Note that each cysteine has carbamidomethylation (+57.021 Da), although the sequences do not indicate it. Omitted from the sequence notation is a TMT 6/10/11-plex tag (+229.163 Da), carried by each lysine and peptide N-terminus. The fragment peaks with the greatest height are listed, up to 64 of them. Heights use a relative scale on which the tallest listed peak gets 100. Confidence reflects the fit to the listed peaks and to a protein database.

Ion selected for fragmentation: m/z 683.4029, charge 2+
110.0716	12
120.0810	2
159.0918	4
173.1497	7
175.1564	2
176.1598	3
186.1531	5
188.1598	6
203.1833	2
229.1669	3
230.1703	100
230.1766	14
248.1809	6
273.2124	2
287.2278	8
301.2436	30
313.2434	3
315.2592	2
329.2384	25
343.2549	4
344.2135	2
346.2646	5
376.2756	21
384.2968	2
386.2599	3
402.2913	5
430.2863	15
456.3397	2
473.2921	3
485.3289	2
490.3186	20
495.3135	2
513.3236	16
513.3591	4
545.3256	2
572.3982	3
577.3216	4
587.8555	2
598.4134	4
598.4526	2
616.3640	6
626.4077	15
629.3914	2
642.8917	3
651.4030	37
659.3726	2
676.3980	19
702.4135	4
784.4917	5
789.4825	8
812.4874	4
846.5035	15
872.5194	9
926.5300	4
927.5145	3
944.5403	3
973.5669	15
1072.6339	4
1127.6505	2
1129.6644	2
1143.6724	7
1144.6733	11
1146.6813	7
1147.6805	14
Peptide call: VTM[Oxidation]LWNK, probability 0.99
PTMs: oxidation on M3
Calculated monoisotopic mass: 1364.7892 Da
Mass error: +1.5 ppm
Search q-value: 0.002
Source protein: Eukaryotic translation initiation factor 2A (EIF2A, Q9BY44)
Observed mass: 1364.791 Da
Marked peaks: {"immonium W": 159.0918, "tag ion": 230.1703, "a1": 301.2436, "b1": 329.2384, "y1": 376.2756, "a2": 402.2913, "b2": 430.2863, "y2-NH3": 473.2921, "y2": 490.3186, "b3-CH4SO": 513.3236, "b3": 577.3216, "b4-CH4SO": 626.4077, "parent-CH4SO++": 651.4030, "y3-NH3": 659.3726, "y3": 676.3980, "y4": 789.4825, "b5-CH4SO": 812.4874, "y5-CH4SO": 872.5194, "b6-CH4SO": 926.5300, "y6-CH4SO": 973.5669}

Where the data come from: Species of origin: Homo sapiens. Methanol/chloroform precipitation, urea lysis, LysC/trypsin digestion, C18 SepPak desalting, TMT labelling, pooling, high-pH reversed-phase fractionation (8 fractions); Q Exactive HF. Sample details: run type: fraction series; material: cells; fraction: 8. Peptides were generated by digestion with trypsin. Fragmentation by HCD; spectra measured on Q Exactive HF.